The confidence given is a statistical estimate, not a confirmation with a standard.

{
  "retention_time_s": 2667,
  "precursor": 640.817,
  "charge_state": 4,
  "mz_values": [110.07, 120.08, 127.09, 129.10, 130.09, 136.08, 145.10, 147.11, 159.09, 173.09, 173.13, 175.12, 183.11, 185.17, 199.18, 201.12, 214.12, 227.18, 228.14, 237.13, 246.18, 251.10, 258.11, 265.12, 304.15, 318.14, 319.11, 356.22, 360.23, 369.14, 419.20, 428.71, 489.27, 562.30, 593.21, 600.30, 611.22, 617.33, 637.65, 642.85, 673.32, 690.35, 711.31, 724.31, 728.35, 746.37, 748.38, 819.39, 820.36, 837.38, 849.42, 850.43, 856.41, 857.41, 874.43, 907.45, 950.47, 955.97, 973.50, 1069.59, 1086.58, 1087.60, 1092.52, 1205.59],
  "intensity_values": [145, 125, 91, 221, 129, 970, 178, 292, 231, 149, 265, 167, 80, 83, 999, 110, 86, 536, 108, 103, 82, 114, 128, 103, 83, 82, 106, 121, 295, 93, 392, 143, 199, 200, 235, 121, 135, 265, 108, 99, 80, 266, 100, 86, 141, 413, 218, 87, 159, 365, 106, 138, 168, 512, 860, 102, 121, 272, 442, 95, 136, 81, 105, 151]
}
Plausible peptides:
1. ATYSLNPDGTVHVLNETWSDGKR, firm, 99%
Matched intensity: 27% | Cleavages seen: 11 of 22 | Precursor neutral mass: 2559.239 Da | Stretches of unproven order: A1-T2, Y3-N6, D8-V13, N15-E16, G21-K22
Ion assignments: 110.07 immonium H, 136.08 immonium Y, 145.10 a2, 159.09 y4+++, 173.09 b2, 175.12 y1, 318.14 b3-H2O, 360.23 y3, 562.30 y5, 637.65 y17+++, 748.38 y6, 849.42 y7, 856.41 b16++, 907.45 y16++, 955.97 y17++, 1092.52 y9, 1205.59 y10
Probably mixed in: LLEYGNM[Oxidation]LVQEQENVK (3+), giving 147.11 y1, 227.18 b2, 246.18 y2, 356.22 b3, 489.27 y4, 617.33 y5, 690.35 b6, 746.37 y6, 837.38 b7, 874.43 y7, 950.47 b8, 973.50 y8, 1086.58 y9

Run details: For digestion, trypsin was used. Which fragmentation method? HCD.